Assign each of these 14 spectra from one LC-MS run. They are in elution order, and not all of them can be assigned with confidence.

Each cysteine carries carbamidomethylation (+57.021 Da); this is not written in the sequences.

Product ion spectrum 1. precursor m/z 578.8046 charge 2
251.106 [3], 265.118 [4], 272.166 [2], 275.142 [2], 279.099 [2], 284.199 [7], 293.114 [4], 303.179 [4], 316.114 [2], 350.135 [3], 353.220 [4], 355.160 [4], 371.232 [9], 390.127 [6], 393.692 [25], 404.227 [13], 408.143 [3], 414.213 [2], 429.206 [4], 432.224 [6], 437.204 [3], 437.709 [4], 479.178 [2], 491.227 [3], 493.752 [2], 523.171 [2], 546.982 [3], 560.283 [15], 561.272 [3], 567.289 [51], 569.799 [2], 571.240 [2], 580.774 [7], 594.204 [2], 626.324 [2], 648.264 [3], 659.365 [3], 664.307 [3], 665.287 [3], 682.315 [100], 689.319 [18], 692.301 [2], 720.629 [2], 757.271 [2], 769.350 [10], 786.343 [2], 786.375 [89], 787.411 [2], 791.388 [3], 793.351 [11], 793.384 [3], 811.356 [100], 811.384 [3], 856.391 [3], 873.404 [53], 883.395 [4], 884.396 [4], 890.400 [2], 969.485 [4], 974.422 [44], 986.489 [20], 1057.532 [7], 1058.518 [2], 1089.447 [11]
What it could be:
1. VALSPEQEQR - 99%
Peak identities: 303.179: y2+ +QR, 432.224: y3+ +E, 560.283: y4+ +Q, 689.319: y5+ +E, 786.375: y6+ +P, 393.692: y6++, 873.404: y7+ +S, 437.204: y7++, 986.489: y8+ +L, 493.752: y8++, 1057.532: y9+ +A, 284.199: b3+ +VAL, 371.232: b4+ +S, 414.213: y3-H2O+, 769.350: y6-NH3+, 856.391: y7-NH3+, 353.220: b4-H2O+, 569.799: prec-H2O++, 355.160: int. PEQ

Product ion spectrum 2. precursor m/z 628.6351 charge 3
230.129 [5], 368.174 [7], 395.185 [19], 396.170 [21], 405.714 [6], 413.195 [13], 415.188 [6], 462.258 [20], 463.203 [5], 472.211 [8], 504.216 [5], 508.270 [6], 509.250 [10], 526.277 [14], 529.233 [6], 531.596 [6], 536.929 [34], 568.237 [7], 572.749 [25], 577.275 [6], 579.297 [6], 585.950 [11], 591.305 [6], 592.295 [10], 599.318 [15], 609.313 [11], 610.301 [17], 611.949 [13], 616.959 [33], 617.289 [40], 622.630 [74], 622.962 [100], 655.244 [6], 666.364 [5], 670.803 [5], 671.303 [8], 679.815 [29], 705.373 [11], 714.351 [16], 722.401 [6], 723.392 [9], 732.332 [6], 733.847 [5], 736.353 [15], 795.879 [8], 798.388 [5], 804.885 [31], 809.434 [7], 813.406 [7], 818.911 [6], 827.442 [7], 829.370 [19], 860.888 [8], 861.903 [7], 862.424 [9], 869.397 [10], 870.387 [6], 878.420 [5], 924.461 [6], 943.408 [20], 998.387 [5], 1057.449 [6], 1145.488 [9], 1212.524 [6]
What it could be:
1. QFHITLSNNDDHSLDK - 99%
Peak identities: 462.258: y4+, 599.318: y5+ +H, 829.370: y7+ +DD, 415.188: y7++, 943.408: y8+ +N, 472.211: y8++, 1057.449: y9+ +N, 529.233: y9++, 572.749: y10++ +S, 679.815: y12++ +TL, 736.353: y13++ +I, 804.885: y14++ +H, 536.929: y14+++, 878.420: y15++ +F, 585.950: y15+++, 413.195: b3+ +QFH, 526.277: b4+ +I, 827.442: b7+ +TLS, 869.397: b15++, 463.203: y8-H2O++, 670.803: y12-H2O++, 671.303: y12-NH3++, 795.879: y14-H2O++, 395.185: b3-H2O+, 396.170: b3-NH3+, 508.270: b4-H2O+, 509.250: b4-NH3+, 609.313: b5-H2O+, 610.301: b5-NH3+, 722.401: b6-H2O+, 809.434: b7-H2O+, 405.714: b7-NH3++, 924.461: b8-NH3+, 577.275: b10-NH3++, 860.888: b15-NH3++, 622.630: prec-H2O+++, 622.962: prec-NH3+++

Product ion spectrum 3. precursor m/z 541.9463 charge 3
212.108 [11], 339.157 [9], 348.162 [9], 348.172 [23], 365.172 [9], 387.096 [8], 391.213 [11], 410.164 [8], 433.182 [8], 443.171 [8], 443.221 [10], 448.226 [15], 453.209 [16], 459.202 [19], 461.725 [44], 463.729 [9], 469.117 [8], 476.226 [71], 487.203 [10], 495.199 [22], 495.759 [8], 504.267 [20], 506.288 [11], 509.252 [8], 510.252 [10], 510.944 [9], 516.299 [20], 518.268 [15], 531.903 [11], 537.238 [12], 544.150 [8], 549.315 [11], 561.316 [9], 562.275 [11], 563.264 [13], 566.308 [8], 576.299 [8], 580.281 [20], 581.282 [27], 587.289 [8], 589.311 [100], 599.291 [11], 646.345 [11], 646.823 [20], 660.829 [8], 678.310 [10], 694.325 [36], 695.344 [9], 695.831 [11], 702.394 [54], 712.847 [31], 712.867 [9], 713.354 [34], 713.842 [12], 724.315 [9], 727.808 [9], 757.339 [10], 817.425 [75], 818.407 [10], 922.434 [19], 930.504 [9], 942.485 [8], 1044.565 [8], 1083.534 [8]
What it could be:
1. AKDQHNIDIIWDR - 99%
Peak identities: 476.226: y3+ +WDR, 589.311: y4+ +I, 702.394: y5+ +I, 817.425: y6+ +D, 930.504: y7+ +I, 1044.565: y8+ +N, 712.847: y11++ +DQH, 443.221: b4+, 580.281: b5+ +H, 694.325: b6+ +N, 922.434: b8+ +ID, 461.725: b8++, 518.268: b9++ +I, 459.202: y3-NH3+, 646.823: y10-NH3++, 562.275: b5-H2O+, 563.264: b5-NH3+, 339.157: b6-NH3++, 453.209: b8-NH3++, 509.252: b9-H2O++, 495.199: int. DQHN, 713.354: y11++ isotope

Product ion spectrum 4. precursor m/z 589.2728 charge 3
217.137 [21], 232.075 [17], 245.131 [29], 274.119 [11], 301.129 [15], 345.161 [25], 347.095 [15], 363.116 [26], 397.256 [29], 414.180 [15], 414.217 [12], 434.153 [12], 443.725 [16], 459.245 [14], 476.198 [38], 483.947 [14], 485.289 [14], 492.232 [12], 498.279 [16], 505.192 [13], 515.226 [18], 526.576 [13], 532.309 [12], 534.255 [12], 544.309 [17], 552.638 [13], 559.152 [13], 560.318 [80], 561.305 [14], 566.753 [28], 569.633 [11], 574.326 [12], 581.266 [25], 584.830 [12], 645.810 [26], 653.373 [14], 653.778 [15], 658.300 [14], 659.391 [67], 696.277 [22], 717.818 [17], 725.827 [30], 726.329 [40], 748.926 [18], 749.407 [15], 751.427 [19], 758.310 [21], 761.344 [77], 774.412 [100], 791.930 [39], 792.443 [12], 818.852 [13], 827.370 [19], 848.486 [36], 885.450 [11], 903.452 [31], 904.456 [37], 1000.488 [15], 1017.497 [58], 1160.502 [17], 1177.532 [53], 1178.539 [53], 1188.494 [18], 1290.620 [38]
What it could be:
1. LMACICNEDVYHLK - 99%
Peak identities: 397.256: y3+ +HLK, 560.318: y4+ +Y, 659.391: y5+ +V, 774.412: y6+ +D, 903.452: y7+ +E, 1017.497: y8+ +N, 1177.532: y9+ +C, 1290.620: y10+ +I, 645.810: y10++, 725.827: y11++ +C, 761.344: y12++ +A, 245.131: b2+ +LM, 476.198: b4+ +AC, 885.450: y7-H2O+, 1160.502: y9-NH3+, 1188.494: b10-H2O+, 217.137: a2+, 232.075: int. AC, 301.129: int. YH, 345.161: int. ACI, 363.116: int. MAC, 434.153: int. CIC, 505.192: int. ACIC, 515.226: int. DVYH, 726.329: y11++ isotope, 1178.539: y9+ isotope

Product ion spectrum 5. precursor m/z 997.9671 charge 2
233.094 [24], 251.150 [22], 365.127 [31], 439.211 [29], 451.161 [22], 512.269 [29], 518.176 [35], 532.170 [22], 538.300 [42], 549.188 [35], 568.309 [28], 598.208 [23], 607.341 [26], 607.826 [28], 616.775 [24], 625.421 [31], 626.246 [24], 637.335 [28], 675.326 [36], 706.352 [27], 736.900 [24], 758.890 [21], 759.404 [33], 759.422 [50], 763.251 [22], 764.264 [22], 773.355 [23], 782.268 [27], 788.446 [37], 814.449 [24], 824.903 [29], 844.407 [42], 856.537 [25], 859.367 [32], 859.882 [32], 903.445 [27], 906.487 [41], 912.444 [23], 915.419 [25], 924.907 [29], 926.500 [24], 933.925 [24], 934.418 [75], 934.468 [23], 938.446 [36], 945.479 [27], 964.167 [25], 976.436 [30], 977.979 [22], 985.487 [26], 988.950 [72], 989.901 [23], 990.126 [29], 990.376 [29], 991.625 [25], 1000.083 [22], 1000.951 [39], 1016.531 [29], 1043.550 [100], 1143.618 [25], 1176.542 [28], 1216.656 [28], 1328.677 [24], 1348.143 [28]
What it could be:
1. TMDMSTDAVHFRPVEMK - 98%
Peak identities: 759.422: y6+, 906.487: y7+ +F, 1043.550: y8+ +H, 607.341: y10++ +AV, 1328.677: y11+ +D, 758.890: y13++ +ST, 233.094: b2+ +TM, 782.268: b7+, 924.907: b16++, 706.352: y12-H2O++, 938.446: y16-H2O++, 764.264: b7-H2O+, 988.950: prec-H2O++

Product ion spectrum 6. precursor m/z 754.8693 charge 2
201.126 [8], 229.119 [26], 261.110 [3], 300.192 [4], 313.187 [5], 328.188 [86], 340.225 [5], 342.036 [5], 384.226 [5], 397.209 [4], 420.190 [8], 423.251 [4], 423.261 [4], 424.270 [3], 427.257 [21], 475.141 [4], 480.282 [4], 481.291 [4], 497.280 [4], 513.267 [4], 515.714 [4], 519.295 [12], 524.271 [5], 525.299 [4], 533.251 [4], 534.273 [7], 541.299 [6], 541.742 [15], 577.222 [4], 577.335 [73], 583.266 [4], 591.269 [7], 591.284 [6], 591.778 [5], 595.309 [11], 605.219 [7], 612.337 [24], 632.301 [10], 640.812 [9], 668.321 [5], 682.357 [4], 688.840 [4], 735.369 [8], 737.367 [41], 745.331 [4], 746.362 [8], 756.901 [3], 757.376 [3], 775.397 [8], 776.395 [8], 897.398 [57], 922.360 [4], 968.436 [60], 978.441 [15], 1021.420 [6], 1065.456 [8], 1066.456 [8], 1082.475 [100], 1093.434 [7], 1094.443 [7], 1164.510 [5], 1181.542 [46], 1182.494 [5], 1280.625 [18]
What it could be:
1. DIVVNACCPGYIK - 99%
Peak identities: 423.261: y3+ +YIK, 480.282: y4+ +G, 577.335: y5+ +P, 737.367: y6+ +C, 897.398: y7+ +C, 968.436: y8+ +A, 1082.475: y9+ +N, 541.742: y9++, 1181.542: y10+ +V, 1280.625: y11+ +V, 640.812: y11++, 229.119: b2+ +DI, 328.188: b3+ +V, 427.257: b4+ +V, 541.299: b5+ +N, 612.337: b6+ +A, 1065.456: y9-NH3+, 1164.510: y10-NH3+, 632.301: y11-NH3++, 688.840: y12-NH3++, 524.271: b5-NH3+, 595.309: b6-NH3+, 201.126: a2+, 300.192: a3+, 313.187: int. VVN, 384.226: int. VVNA, 475.141: int. CCPG, 1066.456: y9-NH3+ isotope

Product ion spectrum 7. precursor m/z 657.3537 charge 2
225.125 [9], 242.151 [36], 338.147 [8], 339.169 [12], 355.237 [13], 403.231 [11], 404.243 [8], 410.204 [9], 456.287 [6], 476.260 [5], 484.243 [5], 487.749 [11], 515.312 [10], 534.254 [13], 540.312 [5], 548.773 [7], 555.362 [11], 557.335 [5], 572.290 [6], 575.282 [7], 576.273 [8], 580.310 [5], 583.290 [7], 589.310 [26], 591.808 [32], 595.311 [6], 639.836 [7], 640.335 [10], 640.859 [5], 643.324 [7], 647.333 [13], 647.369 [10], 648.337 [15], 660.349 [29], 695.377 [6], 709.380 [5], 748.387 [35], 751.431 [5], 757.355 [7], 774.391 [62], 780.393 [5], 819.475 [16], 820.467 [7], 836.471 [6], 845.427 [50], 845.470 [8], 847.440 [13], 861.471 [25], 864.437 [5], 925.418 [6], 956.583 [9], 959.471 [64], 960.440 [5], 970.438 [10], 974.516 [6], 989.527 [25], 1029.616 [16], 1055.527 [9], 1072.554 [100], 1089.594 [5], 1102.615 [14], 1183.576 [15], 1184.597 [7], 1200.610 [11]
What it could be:
1. IQLNANAWIDR - 99%
Peak identities: 403.231: y3+ +IDR, 589.310: y4+ +W, 660.349: y5+ +A, 774.391: y6+ +N, 845.427: y7+ +A, 959.471: y8+ +N, 1072.554: y9+ +L, 1200.610: y10+ +Q, 242.151: b2+ +IQ, 355.237: b3+ +L, 540.312: b5+ +NA, 572.290: y4-NH3+, 643.324: y5-NH3+, 1055.527: y9-NH3+, 1183.576: y10-NH3+, 591.808: y10-H2O++, 225.125: b2-NH3+

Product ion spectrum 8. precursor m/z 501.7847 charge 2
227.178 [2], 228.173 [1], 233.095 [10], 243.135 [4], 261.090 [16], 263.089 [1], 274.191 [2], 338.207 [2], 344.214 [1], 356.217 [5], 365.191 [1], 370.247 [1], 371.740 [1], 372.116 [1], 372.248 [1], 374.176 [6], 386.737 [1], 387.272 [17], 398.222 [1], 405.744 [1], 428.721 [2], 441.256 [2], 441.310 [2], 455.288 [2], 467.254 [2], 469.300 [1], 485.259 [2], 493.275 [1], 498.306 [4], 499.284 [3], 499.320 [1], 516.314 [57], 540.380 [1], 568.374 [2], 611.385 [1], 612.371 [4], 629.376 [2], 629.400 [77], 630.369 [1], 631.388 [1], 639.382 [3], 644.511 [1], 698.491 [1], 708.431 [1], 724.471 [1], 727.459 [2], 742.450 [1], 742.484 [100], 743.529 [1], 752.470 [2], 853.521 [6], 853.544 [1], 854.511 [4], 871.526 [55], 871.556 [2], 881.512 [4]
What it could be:
1. MELLEIVR - 99%
Peak identities: 274.191: y2+ +VR, 387.272: y3+ +I, 516.314: y4+ +E, 629.400: y5+ +L, 742.484: y6+ +L, 871.526: y7+ +E, 261.090: b2+ +ME, 374.176: b3+ +L, 370.247: y3-NH3+, 498.306: y4-H2O+, 499.284: y4-NH3+, 611.385: y5-H2O+, 612.371: y5-NH3+, 724.471: y6-H2O+, 853.521: y7-H2O+, 233.095: a2+, 493.275: prec-NH3++, 243.135: int. EL, 338.207: int. ELL-H2O, 356.217: int. ELL, 455.288: int. LEIV, 469.300: int. LLEI, 485.259: int. ELLE

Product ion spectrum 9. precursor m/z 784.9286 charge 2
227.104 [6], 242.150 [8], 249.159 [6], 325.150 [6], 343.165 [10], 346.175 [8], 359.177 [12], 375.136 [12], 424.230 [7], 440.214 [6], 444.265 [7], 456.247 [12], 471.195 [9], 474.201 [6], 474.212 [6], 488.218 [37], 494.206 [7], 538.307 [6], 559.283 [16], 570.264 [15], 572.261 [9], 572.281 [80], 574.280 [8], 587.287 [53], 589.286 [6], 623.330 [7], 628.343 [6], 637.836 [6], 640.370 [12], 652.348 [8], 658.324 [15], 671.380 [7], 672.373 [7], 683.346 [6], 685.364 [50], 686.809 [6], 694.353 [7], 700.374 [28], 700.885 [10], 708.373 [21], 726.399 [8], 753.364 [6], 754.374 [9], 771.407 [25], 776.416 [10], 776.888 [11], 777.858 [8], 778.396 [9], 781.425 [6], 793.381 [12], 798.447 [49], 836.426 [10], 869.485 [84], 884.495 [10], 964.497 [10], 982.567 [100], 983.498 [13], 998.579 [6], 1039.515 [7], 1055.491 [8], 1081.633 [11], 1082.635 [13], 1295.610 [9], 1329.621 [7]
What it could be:
1. LMNEVIAILPENGR - 99%
Peak identities: 572.281: y5+, 685.364: y6+ +L, 798.447: y7+ +I, 869.485: y8+ +A, 982.567: y9+ +I, 1081.633: y10+ +V, 359.177: b3+ +LMN, 488.218: b4+ +E, 587.287: b5+ +V, 700.374: b6+ +I, 771.407: b7+ +A, 884.495: b8+ +I, 781.425: y7-NH3+, 471.195: b4-NH3+, 570.264: b5-NH3+, 683.346: b6-NH3+, 754.374: b7-NH3+, 672.373: a6+, 776.416: prec-NH3++, 227.104: int. PE, 375.136: int. MNE, 456.247: int. NEVI, 474.201: int. MNEV, 1082.635: y10+ isotope

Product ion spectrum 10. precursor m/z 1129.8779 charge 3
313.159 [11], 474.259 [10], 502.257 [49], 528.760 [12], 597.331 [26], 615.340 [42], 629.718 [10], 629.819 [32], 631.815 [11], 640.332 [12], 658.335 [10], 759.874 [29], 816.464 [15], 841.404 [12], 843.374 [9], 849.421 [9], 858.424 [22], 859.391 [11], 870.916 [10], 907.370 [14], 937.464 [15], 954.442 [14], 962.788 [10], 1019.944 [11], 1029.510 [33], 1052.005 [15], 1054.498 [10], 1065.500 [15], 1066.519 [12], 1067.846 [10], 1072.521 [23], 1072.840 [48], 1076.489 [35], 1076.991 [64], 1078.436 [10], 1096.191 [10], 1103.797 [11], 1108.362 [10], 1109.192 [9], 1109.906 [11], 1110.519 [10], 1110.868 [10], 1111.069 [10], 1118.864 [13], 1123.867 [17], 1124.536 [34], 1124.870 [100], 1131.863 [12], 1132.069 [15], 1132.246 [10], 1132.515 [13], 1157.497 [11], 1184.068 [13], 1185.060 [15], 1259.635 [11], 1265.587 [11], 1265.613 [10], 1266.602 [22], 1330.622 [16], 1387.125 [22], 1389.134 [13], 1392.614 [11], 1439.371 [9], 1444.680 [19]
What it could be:
1. TATEVLNEYFYSHLSNPYPSEEAKEELAR - 90%
Peak identities: 816.464: y7+, 629.819: y11++, 759.874: y13++ +PY, 1110.519: y19++, 1184.068: y20++ +F, 1265.587: y21++ +Y, 1387.125: y23++ +NE, 1072.521: y27+++, 1096.191: y28+++ +A, 502.257: b5+, 615.340: b6+ +L, 858.424: b8+ +NE, 1065.500: b18++, 528.760: y9-H2O++, 597.331: b6-H2O+, 841.404: b8-NH3+, 474.259: a5+, 1123.867: prec-H2O+++

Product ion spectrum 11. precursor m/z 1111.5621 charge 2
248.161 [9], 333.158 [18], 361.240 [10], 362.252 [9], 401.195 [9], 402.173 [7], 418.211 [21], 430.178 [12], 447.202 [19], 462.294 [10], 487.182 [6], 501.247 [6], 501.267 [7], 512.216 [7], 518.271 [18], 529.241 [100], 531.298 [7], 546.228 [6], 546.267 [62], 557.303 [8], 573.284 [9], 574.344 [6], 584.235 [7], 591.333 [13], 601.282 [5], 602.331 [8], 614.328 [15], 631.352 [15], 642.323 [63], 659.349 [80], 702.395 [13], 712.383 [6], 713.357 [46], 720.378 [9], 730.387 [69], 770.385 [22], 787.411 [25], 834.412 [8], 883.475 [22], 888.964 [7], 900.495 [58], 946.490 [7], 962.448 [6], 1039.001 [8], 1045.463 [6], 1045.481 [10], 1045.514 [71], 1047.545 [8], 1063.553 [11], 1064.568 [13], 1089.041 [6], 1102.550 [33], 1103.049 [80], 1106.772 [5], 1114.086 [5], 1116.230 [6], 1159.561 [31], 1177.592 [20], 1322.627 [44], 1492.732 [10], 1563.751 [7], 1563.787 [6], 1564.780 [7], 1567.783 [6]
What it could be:
1. ATQRTTQIYNGEVRAQDDR - 80%
Peak identities: 1045.514: y9+, 1159.561: y10+ +N, 1322.627: y11+ +Y, 1563.751: y13+ +QI, 659.349: b6+, 787.411: b7+ +Q, 900.495: b8+ +I, 1063.553: b9+ +Y, 1177.592: b10+ +N, 642.323: b6-NH3+, 770.385: b7-NH3+, 883.475: b8-NH3+, 631.352: a6+, 1102.550: prec-H2O++, 1103.049: prec-NH3++

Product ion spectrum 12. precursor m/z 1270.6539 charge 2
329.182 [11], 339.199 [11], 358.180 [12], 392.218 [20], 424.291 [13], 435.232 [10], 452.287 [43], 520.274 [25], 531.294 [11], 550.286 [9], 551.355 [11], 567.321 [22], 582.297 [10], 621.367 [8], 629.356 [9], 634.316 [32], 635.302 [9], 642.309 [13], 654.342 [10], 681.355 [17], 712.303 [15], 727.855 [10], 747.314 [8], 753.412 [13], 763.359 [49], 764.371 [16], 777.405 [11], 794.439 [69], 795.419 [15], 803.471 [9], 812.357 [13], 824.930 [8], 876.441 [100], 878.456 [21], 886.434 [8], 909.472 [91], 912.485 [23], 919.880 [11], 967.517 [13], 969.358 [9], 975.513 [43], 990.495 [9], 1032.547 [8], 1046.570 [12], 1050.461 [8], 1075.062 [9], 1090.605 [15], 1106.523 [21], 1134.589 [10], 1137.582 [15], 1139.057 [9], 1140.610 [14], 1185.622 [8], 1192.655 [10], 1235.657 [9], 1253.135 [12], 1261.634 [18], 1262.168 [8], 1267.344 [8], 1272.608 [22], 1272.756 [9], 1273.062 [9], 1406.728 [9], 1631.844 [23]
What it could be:
1. GPIAIDQVDPQGNFIVIENAGSTGK - 99%
Peak identities: 392.218: y4+, 520.274: y6+ +AG, 634.316: y7+ +N, 763.359: y8+ +E, 876.441: y9+ +I, 975.513: y10+ +V, 1235.657: y12+ +FI, 1406.728: y14+ +GN, 1631.844: y16+ +PQ, 339.199: b4+, 452.287: b5+ +I, 567.321: b6+ +D, 794.439: b8+ +QV, 909.472: b9+ +D, 1134.589: b11+ +PQ, 777.405: b8-NH3+, 424.291: a5+, 1261.634: prec-H2O++

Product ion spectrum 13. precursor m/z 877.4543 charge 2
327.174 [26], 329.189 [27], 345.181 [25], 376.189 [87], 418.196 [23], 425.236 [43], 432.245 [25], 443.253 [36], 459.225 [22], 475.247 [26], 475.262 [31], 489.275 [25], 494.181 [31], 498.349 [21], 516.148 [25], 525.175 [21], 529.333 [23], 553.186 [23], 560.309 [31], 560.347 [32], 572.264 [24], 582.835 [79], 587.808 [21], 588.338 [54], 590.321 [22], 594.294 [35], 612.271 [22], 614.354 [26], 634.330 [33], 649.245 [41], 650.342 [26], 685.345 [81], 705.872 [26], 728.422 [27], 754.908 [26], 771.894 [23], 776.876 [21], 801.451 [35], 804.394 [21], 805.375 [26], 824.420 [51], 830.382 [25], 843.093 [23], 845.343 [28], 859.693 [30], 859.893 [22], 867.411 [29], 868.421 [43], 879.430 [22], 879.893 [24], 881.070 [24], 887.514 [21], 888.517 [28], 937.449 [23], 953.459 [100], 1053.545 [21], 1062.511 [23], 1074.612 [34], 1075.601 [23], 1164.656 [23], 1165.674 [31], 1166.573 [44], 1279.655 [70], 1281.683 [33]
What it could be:
1. FDLVLNVEYTQIDGK - 99%
Peak identities: 432.245: y4+, 560.309: y5+ +Q, 824.420: y7+ +YT, 953.459: y8+ +E, 1166.573: y10+ +NV, 1279.655: y11+ +L, 376.189: b3+ +FDL, 475.262: b4+ +V, 588.338: b5+ +L, 801.451: b7+ +NV, 685.345: b6-NH3+, 560.347: a5+

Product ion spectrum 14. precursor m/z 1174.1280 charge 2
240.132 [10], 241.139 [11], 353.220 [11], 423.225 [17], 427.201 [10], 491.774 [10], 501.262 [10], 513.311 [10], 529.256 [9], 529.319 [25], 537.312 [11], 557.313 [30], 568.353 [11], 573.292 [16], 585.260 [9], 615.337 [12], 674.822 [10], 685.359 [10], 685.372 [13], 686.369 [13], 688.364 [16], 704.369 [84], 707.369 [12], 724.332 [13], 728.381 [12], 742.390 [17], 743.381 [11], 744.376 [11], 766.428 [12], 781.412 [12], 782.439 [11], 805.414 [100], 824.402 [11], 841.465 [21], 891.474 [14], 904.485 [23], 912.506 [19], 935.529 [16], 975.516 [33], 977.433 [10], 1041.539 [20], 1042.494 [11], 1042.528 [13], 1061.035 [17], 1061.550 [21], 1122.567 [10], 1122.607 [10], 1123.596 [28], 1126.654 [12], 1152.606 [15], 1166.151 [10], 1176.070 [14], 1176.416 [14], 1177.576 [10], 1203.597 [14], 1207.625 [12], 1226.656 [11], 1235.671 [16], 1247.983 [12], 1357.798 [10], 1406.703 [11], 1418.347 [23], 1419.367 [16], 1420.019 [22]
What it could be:
1. LLCGLGAGLAEAVFAVTPMETVK - 90%
Peak identities: 704.369: y6+, 805.414: y7+ +T, 904.485: y8+ +V, 975.516: y9+ +A, 1122.567: y10+ +F, 1061.035: y21++, 557.313: b5+, 685.372: b7+ +GA, 742.390: b8+ +G, 529.319: a5+

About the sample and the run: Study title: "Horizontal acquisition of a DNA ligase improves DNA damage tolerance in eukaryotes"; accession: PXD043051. Source species: Adineta vaga. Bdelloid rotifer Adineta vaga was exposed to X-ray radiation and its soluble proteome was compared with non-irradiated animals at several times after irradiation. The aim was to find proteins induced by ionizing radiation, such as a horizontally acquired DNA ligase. The protease here was trypsin. For these measurements the instrument was timsTOF Pro.